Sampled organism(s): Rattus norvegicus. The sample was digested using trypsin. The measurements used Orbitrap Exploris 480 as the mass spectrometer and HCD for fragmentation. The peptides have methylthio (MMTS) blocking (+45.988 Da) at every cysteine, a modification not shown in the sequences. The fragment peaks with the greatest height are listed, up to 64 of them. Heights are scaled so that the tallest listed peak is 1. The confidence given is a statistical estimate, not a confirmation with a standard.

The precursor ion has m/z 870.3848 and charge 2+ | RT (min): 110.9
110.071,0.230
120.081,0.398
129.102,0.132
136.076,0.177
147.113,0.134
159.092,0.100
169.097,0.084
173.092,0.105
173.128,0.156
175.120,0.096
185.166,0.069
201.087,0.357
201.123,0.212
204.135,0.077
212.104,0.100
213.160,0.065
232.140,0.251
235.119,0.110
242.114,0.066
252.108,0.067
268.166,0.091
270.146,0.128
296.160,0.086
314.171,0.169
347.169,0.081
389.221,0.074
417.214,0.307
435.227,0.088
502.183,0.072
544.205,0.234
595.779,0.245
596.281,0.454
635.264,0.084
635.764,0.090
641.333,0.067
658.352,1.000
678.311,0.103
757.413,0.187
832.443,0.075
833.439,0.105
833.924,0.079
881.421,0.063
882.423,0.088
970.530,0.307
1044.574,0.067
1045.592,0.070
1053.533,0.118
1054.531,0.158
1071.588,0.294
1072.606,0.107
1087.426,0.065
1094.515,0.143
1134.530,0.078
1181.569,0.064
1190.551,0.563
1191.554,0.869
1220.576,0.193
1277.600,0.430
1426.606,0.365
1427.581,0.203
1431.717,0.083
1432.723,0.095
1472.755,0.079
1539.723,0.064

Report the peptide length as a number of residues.
Residue count: 16.

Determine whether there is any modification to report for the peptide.
No, none to report.

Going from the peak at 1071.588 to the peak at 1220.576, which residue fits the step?
A difference of 148.988 is observed; it matches cysteine (C) with methylthio (MMTS) blocking, residue mass 148.997.

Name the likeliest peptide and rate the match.
#1 EALCGCTVNVPTLDGR (0.99)

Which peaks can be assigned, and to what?
- a_2, 173.09
- y_1, 175.12
- b_2, 201.09
- y_2, 232.14
- b_3-H2O, 296.16
- b_3, 314.17
- y_3, 347.17
- b_5-H2O, 502.18
- y_6-NH3, 641.33
- y_6, 658.35
- y_7, 757.41
- y_9, 970.53
- y_10, 1071.59
- y_11, 1220.58
- y_12, 1277.60
- y_13, 1426.61